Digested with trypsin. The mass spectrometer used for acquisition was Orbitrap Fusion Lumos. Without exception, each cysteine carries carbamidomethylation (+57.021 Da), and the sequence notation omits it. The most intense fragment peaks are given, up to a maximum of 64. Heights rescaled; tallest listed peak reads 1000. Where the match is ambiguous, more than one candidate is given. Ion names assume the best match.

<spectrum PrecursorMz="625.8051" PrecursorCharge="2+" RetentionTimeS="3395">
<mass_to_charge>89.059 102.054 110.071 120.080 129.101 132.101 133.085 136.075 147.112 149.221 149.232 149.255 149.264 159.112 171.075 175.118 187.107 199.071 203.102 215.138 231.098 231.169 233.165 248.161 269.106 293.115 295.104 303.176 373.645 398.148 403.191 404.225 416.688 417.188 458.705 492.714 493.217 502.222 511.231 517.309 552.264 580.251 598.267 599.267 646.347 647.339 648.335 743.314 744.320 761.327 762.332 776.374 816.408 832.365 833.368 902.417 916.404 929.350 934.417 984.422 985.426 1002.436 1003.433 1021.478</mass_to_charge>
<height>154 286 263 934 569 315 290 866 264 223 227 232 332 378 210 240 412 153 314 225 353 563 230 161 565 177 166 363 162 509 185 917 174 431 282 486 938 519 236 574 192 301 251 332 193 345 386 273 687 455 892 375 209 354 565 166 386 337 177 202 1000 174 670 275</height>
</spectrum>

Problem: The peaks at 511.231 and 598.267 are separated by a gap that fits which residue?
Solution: The spacing comes out at 87.036. That corresponds to serine (S), residue mass 87.032.

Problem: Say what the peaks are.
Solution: 132.101 (y1 +L), 231.169 (y2 +V), 269.106 (b2 +MH), 398.148 (b3 +E), 511.231 (b4 +L), 598.267 (b5 +S), 761.327 (b6 +Y), 832.365 (b7 +A), 416.688 (b7²⁺), 493.217 (b4-H2O), 580.251 (b5-H2O), 743.314 (b6-H2O), 1002.436 (b9-H2O), 102.054 (E immonium), 110.071 (H immonium), 136.075 (Y immonium)

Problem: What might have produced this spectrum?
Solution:
#1 MHELSYATSVL [99%]

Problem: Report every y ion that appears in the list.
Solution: y1 and y2.